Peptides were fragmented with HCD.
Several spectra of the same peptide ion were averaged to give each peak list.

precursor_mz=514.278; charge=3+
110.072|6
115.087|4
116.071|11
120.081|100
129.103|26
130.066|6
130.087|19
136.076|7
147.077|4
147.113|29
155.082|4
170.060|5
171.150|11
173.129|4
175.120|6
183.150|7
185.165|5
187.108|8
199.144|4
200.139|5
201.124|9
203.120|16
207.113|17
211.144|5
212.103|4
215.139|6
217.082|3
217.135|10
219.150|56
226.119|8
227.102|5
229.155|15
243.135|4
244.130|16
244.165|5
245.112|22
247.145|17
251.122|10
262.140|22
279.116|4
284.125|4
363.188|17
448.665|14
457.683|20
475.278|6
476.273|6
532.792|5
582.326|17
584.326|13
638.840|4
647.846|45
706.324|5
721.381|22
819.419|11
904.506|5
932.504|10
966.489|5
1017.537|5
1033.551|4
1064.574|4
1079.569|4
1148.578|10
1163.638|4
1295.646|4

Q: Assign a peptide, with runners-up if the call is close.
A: VFMVDRFGLLTDK (confidence 99%)

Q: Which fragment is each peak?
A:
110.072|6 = n/a
115.087|4 = n/a
116.071|11 = n/a
120.081|100 = imm F
129.103|26 = y1-H2O
130.066|6 = n/a
130.087|19 = y1-NH3
136.076|7 = n/a
147.077|4 = n/a
147.113|29 = y1
155.082|4 = n/a
170.060|5 = n/a
171.150|11 = n/a
173.129|4 = n/a
175.120|6 = n/a
183.150|7 = n/a
185.165|5 = n/a
187.108|8 = n/a
199.144|4 = n/a
200.139|5 = n/a
201.124|9 = n/a
203.120|16 = n/a
207.113|17 = n/a
211.144|5 = n/a
212.103|4 = n/a
215.139|6 = internal-LT
217.082|3 = internal-TD
217.135|10 = n/a
219.150|56 = a2
226.119|8 = n/a
227.102|5 = n/a
229.155|15 = n/a
243.135|4 = n/a
244.130|16 = y2-H2O
244.165|5 = n/a
245.112|22 = y2-NH3
247.145|17 = b2
251.122|10 = internal-FM-CO
262.140|22 = y2
279.116|4 = internal-FM
284.125|4 = n/a
363.188|17 = y3
448.665|14 = n/a
457.683|20 = n/a
475.278|6 = y8²⁺
476.273|6 = y4
532.792|5 = y9²⁺
582.326|17 = y10²⁺
584.326|13 = n/a
638.840|4 = y11-H2O²⁺
647.846|45 = y11²⁺
706.324|5 = n/a
721.381|22 = y12²⁺
819.419|11 = n/a
904.506|5 = n/a
932.504|10 = n/a
966.489|5 = n/a
1017.537|5 = n/a
1033.551|4 = n/a
1064.574|4 = y9
1079.569|4 = n/a
1148.578|10 = n/a
1163.638|4 = y10
1295.646|4 = n/a